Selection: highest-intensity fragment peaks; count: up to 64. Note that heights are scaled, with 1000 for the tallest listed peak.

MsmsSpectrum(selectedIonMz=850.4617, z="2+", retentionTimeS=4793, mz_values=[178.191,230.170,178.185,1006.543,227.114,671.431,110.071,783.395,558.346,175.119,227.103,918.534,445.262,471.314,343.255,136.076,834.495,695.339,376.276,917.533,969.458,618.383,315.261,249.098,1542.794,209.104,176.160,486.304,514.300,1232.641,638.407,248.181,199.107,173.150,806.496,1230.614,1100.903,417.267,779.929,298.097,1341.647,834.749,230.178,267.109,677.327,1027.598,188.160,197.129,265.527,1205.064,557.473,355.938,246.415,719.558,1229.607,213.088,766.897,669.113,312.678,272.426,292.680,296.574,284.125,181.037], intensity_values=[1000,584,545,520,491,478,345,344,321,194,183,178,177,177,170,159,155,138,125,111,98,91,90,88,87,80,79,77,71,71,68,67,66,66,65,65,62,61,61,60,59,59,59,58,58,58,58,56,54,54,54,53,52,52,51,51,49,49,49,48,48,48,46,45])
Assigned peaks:
- 230.170: tag ion
- 110.071: imm(H)
- 783.395: y(6)
- 175.119: y(1)
- 471.314: b(2)
- 343.255: b(1)
- 917.533: b(6)
- 969.458: y(8)
- 618.383: b(3)
- 315.261: a(1)
- 486.304: y(4)
- 1230.614: y(10)+i
- 1229.607: y(10)
Likeliest peptide: (+229.16)-LQFIADHC(+57.02)PTLR, high
Modified residues: a TMT 6/10/11-plex tag on the N-terminus and carbamidomethylation on C8 | Precursor mass error: +0.6 ppm | Cleavages seen: 7 of 11 | Protein match: COP9 signalosome complex subunit 1 (GPS1, Q13098) | Species: Homo sapiens | Precursor neutral mass: 1698.909 Da

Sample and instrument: The sample was obtained from Homo sapiens. Protease used: trypsin. MS2 spectra: HCD, acquired on Q Exactive.